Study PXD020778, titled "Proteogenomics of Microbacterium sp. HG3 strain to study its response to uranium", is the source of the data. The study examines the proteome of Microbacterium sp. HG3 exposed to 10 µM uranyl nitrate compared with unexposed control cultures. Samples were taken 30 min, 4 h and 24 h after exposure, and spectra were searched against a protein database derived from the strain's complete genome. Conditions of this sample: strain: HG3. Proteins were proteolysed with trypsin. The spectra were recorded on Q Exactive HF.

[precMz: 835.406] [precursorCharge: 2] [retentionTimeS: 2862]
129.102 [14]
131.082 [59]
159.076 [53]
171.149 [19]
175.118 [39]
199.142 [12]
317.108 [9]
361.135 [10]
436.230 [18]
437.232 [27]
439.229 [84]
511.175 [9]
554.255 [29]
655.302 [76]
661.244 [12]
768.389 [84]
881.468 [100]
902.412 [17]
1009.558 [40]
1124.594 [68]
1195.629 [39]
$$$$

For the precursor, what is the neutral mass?
1668.797 Da, from (m/z − 1.00728) × 2.

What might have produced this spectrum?
SASDNADKLITDYTR 99%

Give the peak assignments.
- 131.082: a2
- 159.076: b2
- 175.118: y1
- 317.108: SDN internal
- 361.135: b4
- 439.229: y3
- 554.255: y4
- 655.302: y5
- 661.244: b7
- 768.389: y6
- 881.468: y7
- 902.412: b9
- 1009.558: y8
- 1124.594: y9
- 1195.629: y10

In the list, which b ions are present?
b2, b4, b7 and b9.